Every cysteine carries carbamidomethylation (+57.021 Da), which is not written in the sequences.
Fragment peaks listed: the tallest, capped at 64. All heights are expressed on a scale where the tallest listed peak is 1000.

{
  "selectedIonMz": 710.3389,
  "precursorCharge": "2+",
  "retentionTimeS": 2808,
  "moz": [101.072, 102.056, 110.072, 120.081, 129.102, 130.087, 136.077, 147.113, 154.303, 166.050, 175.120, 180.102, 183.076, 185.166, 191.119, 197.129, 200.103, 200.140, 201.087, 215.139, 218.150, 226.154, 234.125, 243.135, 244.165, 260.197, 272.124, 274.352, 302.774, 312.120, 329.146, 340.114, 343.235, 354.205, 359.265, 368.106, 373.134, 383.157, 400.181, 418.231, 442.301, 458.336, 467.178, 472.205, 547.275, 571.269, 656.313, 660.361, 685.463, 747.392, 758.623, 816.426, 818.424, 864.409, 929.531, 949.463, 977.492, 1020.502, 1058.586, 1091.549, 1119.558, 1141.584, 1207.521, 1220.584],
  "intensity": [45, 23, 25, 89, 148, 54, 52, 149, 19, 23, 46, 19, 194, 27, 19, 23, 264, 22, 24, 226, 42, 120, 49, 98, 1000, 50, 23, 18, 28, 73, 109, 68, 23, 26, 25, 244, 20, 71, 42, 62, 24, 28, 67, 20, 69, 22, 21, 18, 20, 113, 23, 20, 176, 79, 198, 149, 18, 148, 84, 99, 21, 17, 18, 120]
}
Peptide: AQEAAMASIEAEAK, high
Precursor error: -5.6 ppm
Matched intensity: 42%
Matched peaks:
y(1)	147.113
y(2)	218.150
y(4)	418.231
y(5)	547.275
y(6)	660.361
y(7)	747.392
y(8)	818.424
y(9)	949.463
y(10)	1020.502
y(11)	1091.549
y(12)	1220.584
b(2)	200.103
b(3)	329.146
b(4)	400.181
y(1)-H2O	129.102
y(1)-NH3	130.087
y(2)-H2O	200.140
b(2)-NH3	183.076
b(3)-NH3	312.120
b(4)-NH3	383.157
EAA internal	272.124
immonium Q	101.072
immonium E	102.056

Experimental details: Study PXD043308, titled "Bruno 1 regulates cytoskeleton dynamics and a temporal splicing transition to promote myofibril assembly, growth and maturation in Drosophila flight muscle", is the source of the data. The sample was sourced from Drosophila melanogaster. Sample details: material: flight muscle. For digestion, trypsin was used. MS2 spectra: HCD, acquired on Q Exactive HF.